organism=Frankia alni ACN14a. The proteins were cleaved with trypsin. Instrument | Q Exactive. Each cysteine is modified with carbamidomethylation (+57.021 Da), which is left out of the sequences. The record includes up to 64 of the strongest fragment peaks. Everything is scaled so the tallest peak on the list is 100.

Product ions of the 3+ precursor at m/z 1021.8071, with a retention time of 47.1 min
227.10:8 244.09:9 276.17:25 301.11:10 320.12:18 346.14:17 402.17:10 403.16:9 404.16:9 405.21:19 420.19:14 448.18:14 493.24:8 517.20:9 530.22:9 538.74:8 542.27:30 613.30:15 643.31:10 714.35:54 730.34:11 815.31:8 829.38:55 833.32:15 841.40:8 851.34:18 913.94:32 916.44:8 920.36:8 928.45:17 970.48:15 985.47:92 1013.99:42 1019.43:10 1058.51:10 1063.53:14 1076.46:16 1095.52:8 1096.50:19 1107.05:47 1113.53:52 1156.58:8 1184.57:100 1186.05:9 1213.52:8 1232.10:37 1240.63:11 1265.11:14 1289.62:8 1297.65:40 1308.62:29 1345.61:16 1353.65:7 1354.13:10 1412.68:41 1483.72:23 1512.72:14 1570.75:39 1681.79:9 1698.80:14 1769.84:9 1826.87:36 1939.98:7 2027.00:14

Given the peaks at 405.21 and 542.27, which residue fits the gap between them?
The spacing of 137.06 matches histidine (H), whose residue mass is 137.06.

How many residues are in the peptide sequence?
It has 31 residues.

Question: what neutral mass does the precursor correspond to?
Applying (m/z − 1.00728) × 3 yields 3062.399 Da.

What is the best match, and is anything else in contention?
GFDGASCGVSVSIGAQSADIAQGVDTAHETR
Confidence: confident
Other candidates: none

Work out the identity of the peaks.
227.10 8 ?
244.09 9 internal DGA
276.17 25 y2
301.11 10 ?
320.12 18 b3
346.14 17 ?
402.17 10 ?
403.16 9 ?
404.16 9 internal SCGV
405.21 19 y3
420.19 14 a5
448.18 14 b5
493.24 8 y9²⁺
517.20 9 b6-H2O
530.22 9 ?
538.74 8 ?
542.27 30 y4
613.30 15 y5
643.31 10 ?
714.35 54 y6
730.34 11 ?
815.31 8 ?
829.38 55 y7
833.32 15 b9-H2O
841.40 8 y16-NH3²⁺
851.34 18 b9
913.94 32 y18²⁺
916.44 8 ?
920.36 8 b10-H2O
928.45 17 y8
970.48 15 y19²⁺
985.47 92 y9
1013.99 42 y20²⁺
1019.43 10 b11-H2O
1058.51 10 ?
1063.53 14 y21²⁺
1076.46 16 ?
1095.52 8 y10-H2O
1096.50 19 y10-NH3
1107.05 47 y22²⁺
1113.53 52 y10
1156.58 8 y23²⁺
1184.57 100 y11
1186.05 9 ?
1213.52 8 ?
1232.10 37 ?
1240.63 11 ?
1265.11 14 y25²⁺
1289.62 8 ?
1297.65 40 y12
1308.62 29 y26²⁺
1345.61 16 ?
1353.65 7 ?
1354.13 10 ?
1412.68 41 y13
1483.72 23 y14
1512.72 14 ?
1570.75 39 y15
1681.79 9 y16-NH3
1698.80 14 y16
1769.84 9 y17
1826.87 36 y18
1939.98 7 ?
2027.00 14 y20

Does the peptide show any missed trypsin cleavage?
Zero missed sites.

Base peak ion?
m/z 1184.57 corresponds to y11, i.e. the last 11 residues (AQGVDTAHETR), charge 1+.